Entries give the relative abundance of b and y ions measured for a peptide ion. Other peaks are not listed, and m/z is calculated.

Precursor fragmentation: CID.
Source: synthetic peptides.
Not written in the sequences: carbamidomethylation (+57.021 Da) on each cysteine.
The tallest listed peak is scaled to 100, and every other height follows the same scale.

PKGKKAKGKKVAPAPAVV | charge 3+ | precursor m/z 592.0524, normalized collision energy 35
217.155	1	y2
226.155	1	b2
270.187	1	b5^2
288.192	1	y3
305.705	1	b6^2
369.753	1	b7^2
385.245	2	y4
398.264	1	b8^2
411.271	1	b4
426.271	1	y9^2
456.282	1	y5
462.311	1	b9^2
490.319	1	y10^2
518.829	1	y11^2
526.359	1	b10^2
539.366	1	b5
553.334	100	y6
575.893	1	b11^2
582.877	1	y12^2
610.404	1	b6
611.411	1	b12^2
618.395	1	y13^2
624.372	1	y7
659.938	1	b13^2
682.443	1	y14^2
695.456	6	b14^2
723.440	1	y8
738.498	1	b7
743.983	1	b15^2
746.490	1	y15^2
775.001	3	y16^2
779.501	18	b16^2
795.520	1	b8
829.035	10	b17^2
839.049	1	y17^2
851.535	1	y9
923.615	1	b9
979.630	1	y10
1036.651	1	y11
1051.710	1	b10
1164.746	1	y12
1221.815	1	b12

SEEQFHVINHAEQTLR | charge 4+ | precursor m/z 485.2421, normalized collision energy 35
175.119	4	y1
195.129	1	y3^2
217.082	100	b2
259.158	2	y4^2
285.487	3	y7^3
288.203	2	y2
323.502	1	y8^3
346.124	7	b3
359.198	11	y6^2
361.196	1	y9^3
379.659	9	b6^2
389.251	7	y3
394.219	2	y10^3
407.860	28	b10^3
427.728	9	y7^2
429.193	7	b7^2
431.539	25	b11^3
439.906	17	y11^3
474.553	26	b12^3
488.928	6	y12^3
517.239	23	b13^3
517.309	23	y4
531.615	52	y13^3
541.291	32	y9^2
550.922	1	b14^3
588.616	6	b15^3
590.825	43	y10^2
621.251	7	b5
646.352	42	y5
659.355	19	y11^2
711.326	1	b12^2
717.389	14	y6
732.889	26	y12^2
758.310	6	b6
796.918	1	y13^2
825.879	1	b14^2
854.448	1	y7
857.379	1	b7
882.421	1	b15^2
968.491	1	y8
970.463	1	b8
1081.575	1	y9
1084.506	1	b9

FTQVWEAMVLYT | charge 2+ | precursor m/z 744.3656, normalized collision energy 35
249.123	8	b2
283.129	10	y2
377.182	28	b3
396.213	6	y3
476.250	64	b4
495.281	13	y4
626.322	31	y5
662.330	56	b5
697.359	22	y6
791.372	48	b6
826.401	20	y7
862.409	56	b7
993.450	48	b8
1012.481	41	y8
1092.518	100	b9
1111.549	8	y9
1205.602	67	b10
1239.608	4	y10
1340.656	2	y11
1368.666	2	b11

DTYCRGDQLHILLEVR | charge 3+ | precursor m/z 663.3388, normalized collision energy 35
202.119	1	y3^2
217.082	1	b2
274.187	34	y2
315.203	1	y5^2
371.745	1	y6^2
377.153	1	b6^2
380.145	1	b3
403.230	5	y3
434.666	2	b7^2
440.274	11	y7^2
496.816	2	y8^2
498.696	3	b8^2
516.314	17	y4
540.176	2	b4
555.238	4	b9^2
560.846	8	y9^2
618.359	8	y10^2
623.767	66	b10^2
629.398	54	y5
680.309	40	b11^2
696.277	2	b5
724.920	1	y12^2
736.851	31	b12^2
742.482	44	y6
753.298	2	b6
793.393	54	b13^2
804.936	3	y13^2
857.914	100	b14^2
868.325	20	b7
879.541	17	y7
886.467	7	y14^2
907.449	5	b15^2
936.991	2	y15^2
992.625	2	y8
996.384	9	b8
1109.468	30	b9
1120.684	1	y9
1235.711	1	y10
1246.527	2	b10
1292.732	1	y11
1359.611	1	b11
1472.695	1	b12

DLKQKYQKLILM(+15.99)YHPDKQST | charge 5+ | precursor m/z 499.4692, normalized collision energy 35
179.110	1	b3^2
205.127	1	b5^3
207.098	2	y2
229.118	6	b2
232.129	1	y4^2
243.140	3	b4^2
259.482	1	b6^3
271.468	1	y7^3
289.643	1	y5^2
302.168	1	b7^3
307.187	2	b5^2
335.156	2	y3
338.169	100	y6^2
344.866	2	b8^3
357.213	2	b3
374.834	2	y9^3
382.561	5	b9^3
388.719	2	b6^2
406.698	2	y7^2
412.529	5	y10^3
420.255	7	b10^3
450.224	7	y11^3
452.748	7	b7^2
457.950	3	b11^3
463.251	5	y4
485.272	13	b4
487.918	15	y12^3
488.230	15	y8^2
506.962	2	b12^3
516.795	6	b8^2
561.316	14	b13^3
561.748	14	y9^2
573.303	14	y14^3
573.338	14	b9^2
578.278	10	y5
613.367	6	b5
618.290	18	y10^2
627.657	16	y15^3
629.880	5	b10^2
639.354	4	b15^3
670.356	4	y16^3
674.832	8	y11^2
675.331	22	y6
677.696	4	b16^3
686.422	3	b11^2
713.042	4	y17^3
720.394	3	b17^3
731.374	7	y12^2
755.740	7	y18^3
759.939	3	b12^2
776.430	1	b6
793.435	1	y19^3
795.421	4	y13^2
812.390	1	y7
841.471	9	b13^2
859.451	1	y14^2
904.489	1	b7
910.000	1	b14^2
958.527	1	b15^2
975.453	1	y8
1005.030	1	y16^2
1016.040	1	b16^2
1032.584	1	b8
1145.668	1	b9
1235.573	1	y10
1258.752	1	b10
1371.836	1	b11

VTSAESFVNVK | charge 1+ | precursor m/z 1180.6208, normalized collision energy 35
359.193	1	b4
360.224	17	y3
459.293	35	y4
488.235	11	b5
575.267	10	b6
606.361	26	y5
693.393	65	y6
722.336	32	b7
821.404	23	b8
822.436	21	y7
893.473	17	y8
935.447	54	b9
980.505	37	y9
1034.515	100	b10
1081.552	8	y10

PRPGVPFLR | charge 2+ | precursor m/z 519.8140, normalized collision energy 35
175.119	8	y1
254.156	38	b5^2
254.161	38	b2
288.203	3	y2
302.682	2	b6^2
316.200	1	y5^2
351.214	1	b3
376.216	3	b7^2
393.237	2	y7^2
408.235	1	b4
432.758	2	b8^2
435.271	1	y3
471.288	6	y8^2
507.304	9	b5
532.324	6	y4
604.357	1	b6
631.393	1	y5
688.414	2	y6
751.425	7	b7
785.467	100	y7
864.509	16	b8
941.568	1	y8

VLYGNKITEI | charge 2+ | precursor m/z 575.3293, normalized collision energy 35
213.160	26	b2
261.145	7	y2
302.189	1	y5^2
338.195	1	b6^2
359.211	1	y6^2
362.192	14	y3
376.223	8	b3
387.721	1	y7^2
433.245	3	b4
445.261	3	b8^2
469.253	56	y8^2
475.276	4	y4
509.782	29	b9^2
525.795	9	y9^2
547.287	7	b5
603.371	4	y5
675.382	5	b6
717.414	7	y6
774.436	30	y7
788.466	27	b7
889.514	32	b8
937.499	100	y8
1018.557	20	b9
1050.583	2	y9

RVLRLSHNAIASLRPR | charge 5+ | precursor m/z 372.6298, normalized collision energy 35
136.589	1	y2^2
143.429	1	y3^3
175.119	2	y1
175.792	1	b4^3
181.124	1	y4^3
185.134	1	b3^2
210.134	1	y5^3
213.487	1	b5^3
233.814	1	y6^3
242.498	1	b6^3
256.177	1	b2
263.185	2	b4^2
271.182	2	y4^2
271.508	2	y7^3
272.172	4	y2
288.184	9	b7^3
314.698	7	y5^2
319.727	1	b5^2
326.198	62	b8^3
333.202	3	y9^3
350.217	100	y6^2
363.243	5	b6^2
369.261	1	b3
378.888	3	y10^3
387.572	1	b10^3
406.759	52	y7^2
407.899	26	y11^3
411.251	2	b11^3
428.273	2	y3
431.772	41	b7^2
440.262	4	b12^3
442.277	27	y8^2
445.593	3	y12^3
477.956	1	b13^3
488.794	15	b8^2
499.299	10	y9^2
524.312	25	b9^2
529.990	1	b14^3
535.322	1	y14^3
541.357	1	y4
562.341	1	b15^3
568.344	1	y15^3
580.854	1	b10^2
611.344	1	y11^2
616.373	1	b11^2
628.389	1	y5
638.446	1	b5
659.889	1	b12^2
699.426	1	y6
725.478	1	b6

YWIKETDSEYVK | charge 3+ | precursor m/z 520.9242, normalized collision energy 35
147.113	1	y1
205.126	1	y3^2
246.181	1	y2
296.168	1	b4^2
313.163	1	y5^2
350.150	18	b2
360.689	1	b5^2
409.245	2	y3
411.213	1	b6^2
421.201	1	y7^2
463.234	1	b3
468.727	4	b7^2
512.243	1	b8^2
538.287	1	y4
549.769	9	y9^2
576.764	1	b9^2
591.329	1	b4
606.311	100	y10^2
625.319	5	y5
658.296	1	b10^2
699.351	21	y11^2
707.830	1	b11^2
720.372	1	b5
740.346	2	y6
821.419	1	b6
841.394	1	y7
936.446	1	b7
970.436	3	y8
1098.531	1	y9
1152.521	1	b9
1211.615	1	y10
1315.584	1	b10